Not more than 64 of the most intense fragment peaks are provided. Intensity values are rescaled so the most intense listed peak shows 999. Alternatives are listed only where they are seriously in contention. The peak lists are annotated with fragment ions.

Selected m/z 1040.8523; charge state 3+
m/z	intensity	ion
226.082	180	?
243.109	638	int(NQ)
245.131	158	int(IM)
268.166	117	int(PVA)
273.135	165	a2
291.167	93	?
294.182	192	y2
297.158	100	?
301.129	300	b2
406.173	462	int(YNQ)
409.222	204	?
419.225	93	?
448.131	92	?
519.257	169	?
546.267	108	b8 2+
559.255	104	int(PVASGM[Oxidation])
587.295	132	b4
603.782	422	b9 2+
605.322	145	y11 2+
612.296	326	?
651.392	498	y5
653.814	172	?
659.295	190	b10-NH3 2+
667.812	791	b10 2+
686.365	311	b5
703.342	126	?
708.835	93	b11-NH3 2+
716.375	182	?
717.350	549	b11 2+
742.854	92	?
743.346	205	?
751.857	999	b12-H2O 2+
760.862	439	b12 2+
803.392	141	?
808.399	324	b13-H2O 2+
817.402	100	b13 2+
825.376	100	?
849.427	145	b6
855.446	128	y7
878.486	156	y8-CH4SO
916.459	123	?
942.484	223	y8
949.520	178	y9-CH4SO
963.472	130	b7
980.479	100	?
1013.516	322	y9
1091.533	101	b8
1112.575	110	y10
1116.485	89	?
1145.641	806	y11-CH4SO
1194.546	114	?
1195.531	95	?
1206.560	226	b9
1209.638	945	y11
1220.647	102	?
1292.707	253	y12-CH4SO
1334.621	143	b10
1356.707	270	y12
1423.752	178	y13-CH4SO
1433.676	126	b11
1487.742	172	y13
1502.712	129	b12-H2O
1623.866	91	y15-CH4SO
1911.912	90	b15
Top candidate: HYTK[Carbamidomethyl]VYNQDQVSIMFPVASGM[Oxidation]PFIFK
Probability correct: 0.70
Observed mass: 3119.535 Da

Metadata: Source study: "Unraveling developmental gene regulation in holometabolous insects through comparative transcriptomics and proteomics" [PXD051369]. Organism: Bombyx mori. Recorded for this sample: material: whole animal; time: egg, freshly laid (white); stage: egg. The peptides come from proteins digested with trypsin. Measured on Orbitrap Exploris 480 (HCD).